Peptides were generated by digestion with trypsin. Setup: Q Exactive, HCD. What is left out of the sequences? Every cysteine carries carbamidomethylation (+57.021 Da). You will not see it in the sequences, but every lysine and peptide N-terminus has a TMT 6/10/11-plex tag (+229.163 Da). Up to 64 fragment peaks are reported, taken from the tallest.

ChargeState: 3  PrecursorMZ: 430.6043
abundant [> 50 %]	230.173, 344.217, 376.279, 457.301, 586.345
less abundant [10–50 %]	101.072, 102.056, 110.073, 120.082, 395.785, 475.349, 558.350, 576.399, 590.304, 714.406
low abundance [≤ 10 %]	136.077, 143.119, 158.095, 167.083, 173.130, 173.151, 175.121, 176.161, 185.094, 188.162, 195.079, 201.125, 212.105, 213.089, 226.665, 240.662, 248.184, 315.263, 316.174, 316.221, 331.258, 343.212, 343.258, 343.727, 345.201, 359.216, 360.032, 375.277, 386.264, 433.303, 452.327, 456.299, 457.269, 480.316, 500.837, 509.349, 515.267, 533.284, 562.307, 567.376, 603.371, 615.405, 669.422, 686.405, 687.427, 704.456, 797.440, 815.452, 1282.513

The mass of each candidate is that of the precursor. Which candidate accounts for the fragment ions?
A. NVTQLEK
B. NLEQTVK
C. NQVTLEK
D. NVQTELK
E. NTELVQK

Select B (NLEQTVK). Matched fragment ions of the b and y series: 2 for A, 9 for B, 2 for C, 2 for D and 2 for E.

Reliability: 0.99
Fragment annotation: 101.072 is Imm-Q, 102.056 is Imm-E, 173.130 is int(TV-CO), 201.125 is int(TV), 230.173 is whole tag, 316.221 is a1+, 343.727 is y4-H2O++, 344.217 is b1+, 376.279 is y1+, 457.301 is b2+, 475.349 is y2+, 558.350 is a3+, 576.399 is y3+, 586.345 is b3+, 687.427 is y4-NH3+, 704.456 is y4+, 714.406 is b4+, 797.440 is b5-H2O+, 815.452 is b5+